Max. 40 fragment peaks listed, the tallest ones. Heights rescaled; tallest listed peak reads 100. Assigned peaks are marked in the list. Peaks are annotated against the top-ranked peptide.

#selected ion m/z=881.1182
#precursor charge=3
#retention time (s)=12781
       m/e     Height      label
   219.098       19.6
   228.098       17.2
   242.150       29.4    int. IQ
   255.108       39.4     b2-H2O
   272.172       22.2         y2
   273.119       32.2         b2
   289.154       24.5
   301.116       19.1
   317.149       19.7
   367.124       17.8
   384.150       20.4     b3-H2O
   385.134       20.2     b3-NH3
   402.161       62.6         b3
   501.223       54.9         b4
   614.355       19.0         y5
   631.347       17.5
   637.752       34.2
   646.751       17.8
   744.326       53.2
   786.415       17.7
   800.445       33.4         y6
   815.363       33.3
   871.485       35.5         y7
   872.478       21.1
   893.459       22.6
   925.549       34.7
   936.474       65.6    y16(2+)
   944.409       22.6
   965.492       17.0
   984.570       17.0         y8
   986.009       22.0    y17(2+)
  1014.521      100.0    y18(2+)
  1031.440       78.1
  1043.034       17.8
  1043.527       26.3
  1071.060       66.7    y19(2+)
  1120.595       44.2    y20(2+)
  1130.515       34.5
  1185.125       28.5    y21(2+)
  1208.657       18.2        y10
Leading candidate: (+57.02)-NTEVLGVSVDSQFSHLAWIQTPR
Est. probability: 0.70
Observed mass: 2640.333 Da

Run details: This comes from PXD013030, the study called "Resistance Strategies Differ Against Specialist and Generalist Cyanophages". Digest: trypsin. MS2 spectra: HCD, acquired on Q Exactive.